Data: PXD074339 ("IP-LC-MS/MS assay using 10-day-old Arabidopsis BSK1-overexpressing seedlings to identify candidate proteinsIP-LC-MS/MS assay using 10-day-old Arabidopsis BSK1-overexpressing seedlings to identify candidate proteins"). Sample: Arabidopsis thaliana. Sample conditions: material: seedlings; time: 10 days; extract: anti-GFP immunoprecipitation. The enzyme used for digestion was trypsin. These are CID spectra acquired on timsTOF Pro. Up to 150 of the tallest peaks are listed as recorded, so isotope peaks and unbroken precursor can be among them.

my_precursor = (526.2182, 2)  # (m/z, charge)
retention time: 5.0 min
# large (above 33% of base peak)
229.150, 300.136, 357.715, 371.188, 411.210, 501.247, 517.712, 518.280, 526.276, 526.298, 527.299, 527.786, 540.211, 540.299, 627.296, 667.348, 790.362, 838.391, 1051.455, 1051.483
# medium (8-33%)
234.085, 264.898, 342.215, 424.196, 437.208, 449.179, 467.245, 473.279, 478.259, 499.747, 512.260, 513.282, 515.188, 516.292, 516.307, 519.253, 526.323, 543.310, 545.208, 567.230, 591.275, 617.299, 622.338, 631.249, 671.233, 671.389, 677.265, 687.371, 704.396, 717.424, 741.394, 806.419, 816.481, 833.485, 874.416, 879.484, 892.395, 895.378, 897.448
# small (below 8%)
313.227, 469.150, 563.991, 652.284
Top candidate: C(+57.02)TYDHEAR 90%
Modified residues: carbamidomethylation on C1; Precursor mass error: +2.8 ppm; Explained intensity: 10%; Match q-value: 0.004; Neutral mass: 1050.422 Da; Stretches of unproven order: C1-T2, H5-R8
Peak annotations: 512.260 y4+, 517.712 precursor-NH3++, 627.296 y5+, 790.362 y6+